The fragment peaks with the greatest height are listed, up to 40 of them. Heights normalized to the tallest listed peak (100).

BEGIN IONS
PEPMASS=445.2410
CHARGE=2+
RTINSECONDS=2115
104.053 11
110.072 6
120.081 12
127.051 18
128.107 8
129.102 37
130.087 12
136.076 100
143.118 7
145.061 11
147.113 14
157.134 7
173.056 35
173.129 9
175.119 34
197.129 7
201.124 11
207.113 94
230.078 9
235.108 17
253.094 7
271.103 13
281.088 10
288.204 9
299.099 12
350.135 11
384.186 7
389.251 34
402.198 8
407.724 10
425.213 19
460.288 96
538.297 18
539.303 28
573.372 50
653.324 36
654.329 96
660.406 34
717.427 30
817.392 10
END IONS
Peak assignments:
- y1, 175.12
- y2, 288.20
- y3, 389.25
- y4, 460.29
- y5, 573.37
- y6, 660.41
- y7, 717.43
- b2, 173.06
- b3, 230.08
- y8-H2O++, 407.72
- b4-H2O, 299.10
- a2, 145.06
Best hit: GN[Deamidated]GSLATIR
ID confidence: 0.98
Formula: C36H64N12O14
Calculated mass: 888.4665 Da
Cleavages seen: 7 of 8
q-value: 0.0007
Neutral mass: 888.467 Da
Residues the ladder does not order: G1-N2

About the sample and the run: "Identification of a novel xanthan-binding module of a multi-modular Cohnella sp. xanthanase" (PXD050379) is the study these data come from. organism=Cohnella sp. The sample: strain: 56 VKM B-36720; genome: JAZDQE000000000; material: culture supernatant (secretome); extract: in-gel tryptic digest. Proteins were cut into peptides with trypsin. MS2 spectra: HCD, acquired on Q Exactive HF.